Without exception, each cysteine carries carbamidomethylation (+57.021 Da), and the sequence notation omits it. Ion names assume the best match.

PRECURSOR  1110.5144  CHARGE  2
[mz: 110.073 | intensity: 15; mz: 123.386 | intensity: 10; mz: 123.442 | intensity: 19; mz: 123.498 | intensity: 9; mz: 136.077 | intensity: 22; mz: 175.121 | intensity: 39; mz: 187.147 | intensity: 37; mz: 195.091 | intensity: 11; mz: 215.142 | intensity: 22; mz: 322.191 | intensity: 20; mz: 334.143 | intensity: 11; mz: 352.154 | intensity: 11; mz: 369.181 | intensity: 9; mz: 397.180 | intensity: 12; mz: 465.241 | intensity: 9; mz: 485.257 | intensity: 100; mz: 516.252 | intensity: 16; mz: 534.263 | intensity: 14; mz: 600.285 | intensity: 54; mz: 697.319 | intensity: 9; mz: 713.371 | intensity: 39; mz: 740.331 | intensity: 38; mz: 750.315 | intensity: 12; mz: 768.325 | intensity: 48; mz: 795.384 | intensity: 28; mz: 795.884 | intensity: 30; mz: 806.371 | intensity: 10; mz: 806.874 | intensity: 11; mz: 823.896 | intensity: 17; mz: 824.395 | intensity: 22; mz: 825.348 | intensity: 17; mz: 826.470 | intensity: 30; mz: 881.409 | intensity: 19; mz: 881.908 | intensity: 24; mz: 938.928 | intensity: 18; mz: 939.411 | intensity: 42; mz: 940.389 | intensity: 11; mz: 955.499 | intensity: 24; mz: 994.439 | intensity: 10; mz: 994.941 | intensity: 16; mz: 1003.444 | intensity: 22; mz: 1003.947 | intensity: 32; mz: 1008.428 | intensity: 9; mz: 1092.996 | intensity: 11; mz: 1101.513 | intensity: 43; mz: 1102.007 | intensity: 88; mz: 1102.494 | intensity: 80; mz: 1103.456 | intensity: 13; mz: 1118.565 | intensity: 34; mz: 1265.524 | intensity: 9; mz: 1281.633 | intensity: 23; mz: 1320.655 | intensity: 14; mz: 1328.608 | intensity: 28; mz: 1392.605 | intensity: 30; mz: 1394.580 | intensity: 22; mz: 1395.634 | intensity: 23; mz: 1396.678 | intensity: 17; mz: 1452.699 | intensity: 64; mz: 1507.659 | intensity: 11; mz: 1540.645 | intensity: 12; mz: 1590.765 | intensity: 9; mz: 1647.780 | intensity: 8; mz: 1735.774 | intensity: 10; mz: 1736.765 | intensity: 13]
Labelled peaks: immonium H (110.073) | immonium Y (136.077) | y1 (175.121) | a2 (187.147) | internal-GH (195.091) | b2 (215.142) | y2 (322.191) | y3 (485.257) | y4 (600.285) | y5 (713.371) | a7 (740.331) | b7-H2O (750.315) | b7 (768.325) | y12++ (795.384) | y12++ iso1 (795.884) | y13++ (823.896) | y13++ iso1 (824.395) | b8 (825.348) | y14++ (881.409) | y14++ iso1 (881.908) | y15++ (938.928) | y7 (955.499) | y16-H2O++ (994.439) | y16-H2O++ iso1 (994.941) | y16++ (1003.444) | y16++ iso1 (1003.947) | p-H2O++ (1101.513) | p-NH3++ (1102.007) | y8 (1118.565) | b11 (1265.524) | y9 (1281.633) | b12 (1394.580) | y11 (1452.699) | b13 (1507.659) | b15 (1735.774) | b15 iso1 (1736.765)
Best hit: TLEDDGHGNYYEIIDYFR, probability 99%
PTMs: none; Error: +15.1 ppm; Explained intensity: 68%; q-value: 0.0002; Measured neutral mass: 2219.014 Da; Order taken from the database: T1-L2

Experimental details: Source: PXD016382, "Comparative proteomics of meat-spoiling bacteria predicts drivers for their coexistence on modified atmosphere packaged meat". For digestion, trypsin was used. The instrument was Q Exactive HF-X, and the fragmentation method was HCD.